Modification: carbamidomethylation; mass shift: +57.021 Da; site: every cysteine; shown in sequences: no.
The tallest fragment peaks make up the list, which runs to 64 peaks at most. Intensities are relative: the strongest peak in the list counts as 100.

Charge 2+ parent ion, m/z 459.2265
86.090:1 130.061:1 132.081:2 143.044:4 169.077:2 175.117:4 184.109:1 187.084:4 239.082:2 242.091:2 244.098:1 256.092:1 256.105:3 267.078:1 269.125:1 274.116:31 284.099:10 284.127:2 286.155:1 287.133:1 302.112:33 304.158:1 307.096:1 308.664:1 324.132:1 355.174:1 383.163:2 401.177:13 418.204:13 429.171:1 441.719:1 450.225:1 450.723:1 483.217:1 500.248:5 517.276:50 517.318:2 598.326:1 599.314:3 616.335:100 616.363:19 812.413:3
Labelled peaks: 175.117 = y1, 274.116 = a2, 284.099 = b2-H2O, 286.155 = y2-H2O, 287.133 = y2-NH3, 302.112 = b2, 304.158 = y2, 383.163 = b3-H2O, 401.177 = b3, 418.204 = y3, 450.225 = p-H2O++, 450.723 = p-NH3++, 500.248 = b4, 517.276 = y4, 598.326 = y5-H2O, 599.314 = y5-NH3, 616.335 = y5
Plausible peptides:
1. DWVVNER - near certain
PTMs: none; Formula: C40H60N12O13; Calculated monoisotopic mass: 916.4403 Da; Error: -2.0 ppm; Share of listed intensity explained: 82%; Bonds covered: 5 of 6; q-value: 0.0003; Protein: Periplasmic oligopeptide-binding protein OppA (oppA, P23843); Species: Escherichia coli; Measured neutral mass: 916.438 Da; Stretches of unproven order: D1-W2

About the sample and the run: The analysed material came from Escherichia coli. Bacterial proteins digested, phosphopeptides enriched with an optimised protocol, analysed by LC-MS/MS on a TripleTOF 5600. Sample details: extract: phosphopeptide enrichment. Protease used: trypsin. The mass spectrometer was TripleTOF 5600.